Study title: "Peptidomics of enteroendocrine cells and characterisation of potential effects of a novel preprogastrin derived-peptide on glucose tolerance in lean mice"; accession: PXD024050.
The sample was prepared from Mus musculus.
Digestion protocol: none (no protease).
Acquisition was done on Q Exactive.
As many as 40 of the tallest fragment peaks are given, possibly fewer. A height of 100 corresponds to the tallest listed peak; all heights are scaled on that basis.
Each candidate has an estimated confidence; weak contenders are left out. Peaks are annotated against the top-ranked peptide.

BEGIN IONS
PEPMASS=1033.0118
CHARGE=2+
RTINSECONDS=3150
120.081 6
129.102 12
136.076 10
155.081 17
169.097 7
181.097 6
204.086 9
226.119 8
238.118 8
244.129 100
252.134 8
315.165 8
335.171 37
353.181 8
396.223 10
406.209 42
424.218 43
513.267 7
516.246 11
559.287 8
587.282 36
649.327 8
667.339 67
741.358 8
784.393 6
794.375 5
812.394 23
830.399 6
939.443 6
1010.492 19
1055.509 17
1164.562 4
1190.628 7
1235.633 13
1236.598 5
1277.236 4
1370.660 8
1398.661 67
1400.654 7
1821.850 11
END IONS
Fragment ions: 244.13 [y(3) +PGA], 315.17 [y(4) +A], 513.27 [y(6) +PT], 667.34 [y(8) +PG], 830.40 [y(9) +Y], 1055.51 [y(12) +PGA], 169.10 [b(2) +AP], 353.18 [b(4) +PS], 424.22 [b(5) +A], 587.28 [b(6) +Y], 741.36 [b(8) +PG], 939.44 [b(10) +PT], 1010.49 [b(11) +A], 1164.56 [b(13) +PG], 1398.66 [b(15) +AY], 1821.85 [b(20)], 226.12 [y(3)-H2O], 649.33 [y(8)-H2O], 812.39 [y(9)-H2O], 335.17 [b(4)-H2O], 406.21 [b(5)-H2O], 396.22 [a(5)], 559.29 [a(6)], 155.08 [PG internal], 252.13 [PGP internal], 516.25 [PPSAY internal], 136.08 [Imm-Y]
Assignment: APPSAYPGPTAPGAYPGPTAPGA
Est. probability: 90%
Other candidates: -
Modifications: none; Elemental formula: C95H137N23O29; Monoisotopic mass: 2063.9953 Da; Explained intensity: 86%; Cleavages seen: 13 of 22; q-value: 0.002; Protein match: Galectin-3 (Lgals3, P16110); Protein positions: 66-88; Protein's organism: Mus musculus